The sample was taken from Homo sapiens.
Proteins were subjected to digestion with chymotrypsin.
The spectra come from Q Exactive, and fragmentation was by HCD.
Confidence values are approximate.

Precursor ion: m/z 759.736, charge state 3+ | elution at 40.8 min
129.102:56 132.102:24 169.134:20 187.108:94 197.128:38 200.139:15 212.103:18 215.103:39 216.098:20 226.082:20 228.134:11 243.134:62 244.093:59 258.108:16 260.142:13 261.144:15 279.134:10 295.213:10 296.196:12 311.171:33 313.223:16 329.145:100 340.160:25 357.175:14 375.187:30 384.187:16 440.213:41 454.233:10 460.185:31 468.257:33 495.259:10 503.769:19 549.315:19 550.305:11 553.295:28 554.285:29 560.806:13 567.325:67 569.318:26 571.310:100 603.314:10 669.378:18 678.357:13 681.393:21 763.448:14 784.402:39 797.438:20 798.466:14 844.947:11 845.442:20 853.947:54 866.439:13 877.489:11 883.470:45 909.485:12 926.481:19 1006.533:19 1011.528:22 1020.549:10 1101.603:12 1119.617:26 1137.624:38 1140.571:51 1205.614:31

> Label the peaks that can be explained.
132.102 (y1); 261.144 (y2); 375.187 (y3); 571.310 (y5); 798.466 (y7); 1137.624 (y10); 569.318 (y10²⁺); 215.103 (b2); 329.145 (b3); 460.185 (b4); 784.402 (b7); 883.470 (b8); 1011.528 (b9); 1140.571 (b10); 853.947 (b15²⁺); 243.134 (y2-H2O); 357.175 (y3-H2O); 553.295 (y5-H2O); 554.285 (y5-NH3); 1119.617 (y10-H2O); 560.806 (y10-NH3²⁺); 384.187 (b7-NH3²⁺); 866.439 (b8-NH3); 844.947 (b15-H2O²⁺); 845.442 (b15-NH3²⁺); 187.108 (a2); 169.134 (PV-CO internal); 197.128 (PV internal); 200.139 (VQ-CO internal); 212.103 (PN internal); 216.098 (NE-CO internal); 226.082 (NE-H2O internal); 228.134 (VQ internal); 244.093 (NE internal); 258.108 (QE internal); 260.142 (MK internal); 296.196 (PVV internal); 311.171 (PVN internal); 340.160 (PNQ internal); 440.213 (PVNE internal); 468.257 (PNQK internal); 567.325 (PNQKV internal)

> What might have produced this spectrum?
DVNMKPVVQEPNQKVPVNEL [high]

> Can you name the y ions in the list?
y1, y2, y3, y5, y7 and y10.

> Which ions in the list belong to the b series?
b2, b3, b4, b7, b8, b9, b10 and b15.